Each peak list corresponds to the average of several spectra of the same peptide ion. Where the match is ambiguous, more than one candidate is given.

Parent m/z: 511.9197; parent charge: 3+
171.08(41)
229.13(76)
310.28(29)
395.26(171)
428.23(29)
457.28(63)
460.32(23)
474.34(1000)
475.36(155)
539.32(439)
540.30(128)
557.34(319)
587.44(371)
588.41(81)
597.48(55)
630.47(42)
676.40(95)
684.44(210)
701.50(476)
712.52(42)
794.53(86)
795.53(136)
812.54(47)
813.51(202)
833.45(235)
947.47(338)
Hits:
1. HFQGSFENLEAVR, high, 90%
Modified residues: none; Calculated monoisotopic mass: 1532.7372 Da; Share of listed intensity explained: 86%; Backbone bonds with an ion: 4 of 12; Order taken from the database: H1-S5, F6-E7, E10-R13
Interpreted peaks: 395.26 b3-18, 457.28 y4-17, 474.34 y4, 475.36 y4 isotope, 539.32 b5-18, 557.34 b5, 587.44 y5, 588.41 y5 isotope, 676.40 a6, 684.44 y6-17, 701.50 y6, 812.54 y7-18, 813.51 y7-17, 833.45 b7, 947.47 b8

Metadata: The sample comes from Zea mays. The spectra were recorded with HCD fragmentation. MS2 resolution: low (0.5 m/z tolerance).